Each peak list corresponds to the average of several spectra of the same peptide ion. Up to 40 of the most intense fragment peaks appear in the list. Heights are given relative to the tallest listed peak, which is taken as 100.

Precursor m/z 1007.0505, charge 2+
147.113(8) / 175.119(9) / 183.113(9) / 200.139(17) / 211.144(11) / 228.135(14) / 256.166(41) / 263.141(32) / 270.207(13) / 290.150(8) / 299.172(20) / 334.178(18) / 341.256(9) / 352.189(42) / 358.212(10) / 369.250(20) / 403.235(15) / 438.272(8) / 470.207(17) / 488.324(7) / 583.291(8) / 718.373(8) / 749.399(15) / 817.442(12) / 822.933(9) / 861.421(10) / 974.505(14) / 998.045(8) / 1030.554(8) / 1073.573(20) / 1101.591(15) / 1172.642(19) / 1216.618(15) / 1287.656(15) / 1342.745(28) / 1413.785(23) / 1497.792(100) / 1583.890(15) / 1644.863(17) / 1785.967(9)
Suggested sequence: QVAMGLAGLVVIEDDEILK - 0.99
Backbone bonds with an ion: 10 of 18 | Protein: Multicopper oxidase CueO (cueO, P36649) | Species: Escherichia coli | Order not shown by the fragments: Q1-V2, G5-L6, G8-L9, E13-L18
What each peak is: y1 147.11, y7 861.42, y8 974.51, y9 1073.57, y10 1172.64, y12 1342.75, y13 1413.79, y15 1583.89, y17 1785.97, b2 228.14, b3 299.17, b5-NH3 470.21, b6-NH3 583.29, a2 200.14, parent-H2O²⁺ 998.05
Probable co-eluting peptide: AALLFPLADANVVSEDVLR/2 at m/z 1007.05, with y1 175.12, b3 256.17, b4 369.25, y6 718.37, y7 817.44, y9 1030.55, y10 1101.59, y11 1216.62, y12 1287.66, y14 1497.79, y15 1644.86

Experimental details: In terms of species, the sample is from Escherichia coli. Spectra were acquired by HCD fragmentation.